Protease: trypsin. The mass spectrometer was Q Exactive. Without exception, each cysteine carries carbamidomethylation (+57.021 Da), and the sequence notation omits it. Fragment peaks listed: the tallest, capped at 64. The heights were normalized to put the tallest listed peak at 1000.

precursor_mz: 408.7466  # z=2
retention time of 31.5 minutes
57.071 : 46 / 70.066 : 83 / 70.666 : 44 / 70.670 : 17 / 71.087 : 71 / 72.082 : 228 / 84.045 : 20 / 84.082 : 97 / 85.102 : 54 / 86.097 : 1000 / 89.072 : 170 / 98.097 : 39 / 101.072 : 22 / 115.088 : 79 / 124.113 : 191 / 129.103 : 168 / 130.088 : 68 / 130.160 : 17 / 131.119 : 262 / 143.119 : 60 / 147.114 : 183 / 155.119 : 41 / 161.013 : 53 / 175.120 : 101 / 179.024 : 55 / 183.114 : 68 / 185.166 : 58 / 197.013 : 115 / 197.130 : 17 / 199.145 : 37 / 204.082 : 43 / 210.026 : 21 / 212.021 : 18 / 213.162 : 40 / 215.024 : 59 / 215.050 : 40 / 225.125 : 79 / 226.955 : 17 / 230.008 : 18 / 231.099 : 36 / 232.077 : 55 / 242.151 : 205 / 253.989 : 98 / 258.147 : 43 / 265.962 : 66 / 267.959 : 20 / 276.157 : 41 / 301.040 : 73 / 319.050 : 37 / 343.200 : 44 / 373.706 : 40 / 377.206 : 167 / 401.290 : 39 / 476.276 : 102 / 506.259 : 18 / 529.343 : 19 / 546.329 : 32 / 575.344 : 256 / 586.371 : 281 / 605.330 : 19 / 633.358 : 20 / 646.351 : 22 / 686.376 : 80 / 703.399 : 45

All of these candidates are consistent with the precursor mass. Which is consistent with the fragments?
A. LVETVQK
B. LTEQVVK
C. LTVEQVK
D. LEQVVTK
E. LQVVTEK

E - LQVVTEK. Counting the matched b and y ions gives 3 for A, 2 for B, 2 for C, 2 for D and 7 for E.

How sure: strong
Assigned peaks: 147.11: y1, 276.16: y2, 377.21: y3, 476.28: y4, 575.34: y5, 703.40: y6, 242.15: b2, 129.10: y1-H2O, 130.09: y1-NH3, 258.15: y2-H2O, 686.38: y6-NH3, 343.20: y6-H2O++, 225.13: b2-NH3, 199.15: internal VV, 231.10: internal TE, 72.08: imm. V, 84.05: imm. E-H2O, 84.08: imm. K-NH3, 86.10: imm. L/I, 101.07: imm. Q